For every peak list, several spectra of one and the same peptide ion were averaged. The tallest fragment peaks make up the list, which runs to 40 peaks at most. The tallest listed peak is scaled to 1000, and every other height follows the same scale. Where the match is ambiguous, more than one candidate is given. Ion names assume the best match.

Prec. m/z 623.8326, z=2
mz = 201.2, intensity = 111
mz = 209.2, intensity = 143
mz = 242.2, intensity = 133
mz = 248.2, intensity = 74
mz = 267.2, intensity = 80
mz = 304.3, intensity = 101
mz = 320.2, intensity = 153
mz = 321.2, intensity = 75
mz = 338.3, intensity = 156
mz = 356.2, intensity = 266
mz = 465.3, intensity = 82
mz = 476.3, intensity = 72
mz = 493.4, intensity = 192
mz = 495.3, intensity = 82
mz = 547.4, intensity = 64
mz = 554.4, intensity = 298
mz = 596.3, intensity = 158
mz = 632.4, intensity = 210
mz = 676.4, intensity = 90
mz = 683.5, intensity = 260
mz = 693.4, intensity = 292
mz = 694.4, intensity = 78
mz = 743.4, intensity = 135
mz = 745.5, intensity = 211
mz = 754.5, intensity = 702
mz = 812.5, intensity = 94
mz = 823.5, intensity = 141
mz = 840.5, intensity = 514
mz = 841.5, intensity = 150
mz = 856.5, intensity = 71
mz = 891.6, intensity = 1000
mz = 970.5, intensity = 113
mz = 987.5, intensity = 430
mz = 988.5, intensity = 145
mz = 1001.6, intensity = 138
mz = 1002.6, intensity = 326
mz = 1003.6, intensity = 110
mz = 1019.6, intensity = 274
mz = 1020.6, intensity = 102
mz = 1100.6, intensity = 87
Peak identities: y4 554.4, y5 683.5, y6 754.5, y7 891.6, y8 1019.6, b3 356.2, b4 493.4, b6 693.4, b7 840.5, b8 987.5, b9 1100.6, y2-H2O 242.2, y8-H2O 1001.6, y8-NH3 1002.6, b3-H2O 338.3, b4-NH3 476.3, b5-NH3 547.4, b6-NH3 676.4, b7-NH3 823.5, b8-NH3 970.5, a4 465.3, a7 812.5, b6+i 694.4, b7+i 841.5, b8+i 988.5, y8-NH3+i 1003.6, y8+i 1020.6
Best hit: NLQHAEFFLK
Posterior probability: 0.99
Competing matches: n/a
Chemical formula: C59H87N15O15; Calculated mass: 1245.6506 Da; Explained intensity: 80%; Backbone bonds with an ion: 8 of 9; Residues whose order the peaks leave open: N1-L2

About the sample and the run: Taxon: Zea mays. MS/MS fragmentation: HCD. Fragments were measured at unit resolution, so match them within 0.5 m/z.